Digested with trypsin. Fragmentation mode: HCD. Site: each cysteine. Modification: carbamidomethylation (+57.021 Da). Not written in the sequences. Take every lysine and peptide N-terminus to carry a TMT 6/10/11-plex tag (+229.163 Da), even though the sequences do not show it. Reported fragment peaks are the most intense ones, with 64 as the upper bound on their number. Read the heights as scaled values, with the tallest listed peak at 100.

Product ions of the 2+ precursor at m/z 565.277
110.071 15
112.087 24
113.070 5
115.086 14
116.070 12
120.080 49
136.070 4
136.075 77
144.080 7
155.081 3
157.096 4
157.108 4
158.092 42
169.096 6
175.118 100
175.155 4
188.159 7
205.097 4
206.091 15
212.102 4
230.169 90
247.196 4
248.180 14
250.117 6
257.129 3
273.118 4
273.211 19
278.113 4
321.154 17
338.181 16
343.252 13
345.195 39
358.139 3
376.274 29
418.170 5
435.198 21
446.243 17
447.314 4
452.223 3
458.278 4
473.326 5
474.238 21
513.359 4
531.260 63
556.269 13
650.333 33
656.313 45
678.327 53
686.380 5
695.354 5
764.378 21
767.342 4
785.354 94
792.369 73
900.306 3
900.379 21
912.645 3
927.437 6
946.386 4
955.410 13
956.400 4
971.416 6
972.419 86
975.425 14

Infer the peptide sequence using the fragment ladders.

The precursor at m/z 565.277 with charge 2+ has a neutral mass of 1128.539 Da.

y ladder, starting at 19.018 for water plus a proton, read from the C-terminus:
y1 175.118: +156.100 = R
y2 338.181: +163.063 = Y
y3 452.223: +114.042 = N
y5 656.313: +204.090 = a gap, perhaps F + G
y6 785.354: +129.041 = E
How far from the last y ion to MH+? 344.19 = D with the terminal +229.16

b series | from N-terminus | start H+ (1.007):
b1 345.195: +344.188 = D with the terminal +229.16
b2 474.238: +129.043 = E
b3 531.260: +57.022 = G
b4 678.327: +147.067 = F
b5 792.369: +114.042 = N
From the last b ion to the whole peptide (MH+, less water): 319.17 = a gap, perhaps R + Y

The match is DEGFNYR (calculated mass 1128.540 Da).

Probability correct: 99%
Fragment ions: 175.12: y1; 785.35: y6; 230.17: cleaved tag; 136.08: imm Y; 792.37: b5; 531.26: b3; 678.33: b4; 120.08: imm F; 656.31: y5; 158.09: y1-NH3; 345.20: b1; 650.33: a4; 112.09: imm R-NH3; 764.38: a5; 435.20: y3-NH3; 474.24: b2; 321.15: y2-NH3; 446.24: a2; 338.18: y2; 556.27: p-H2O 2+; 250.12: NY-CO internal; 767.34: y6-H2O; 278.11: NY internal; 157.11: y1-H2O; 205.10: GF internal; 452.22: y3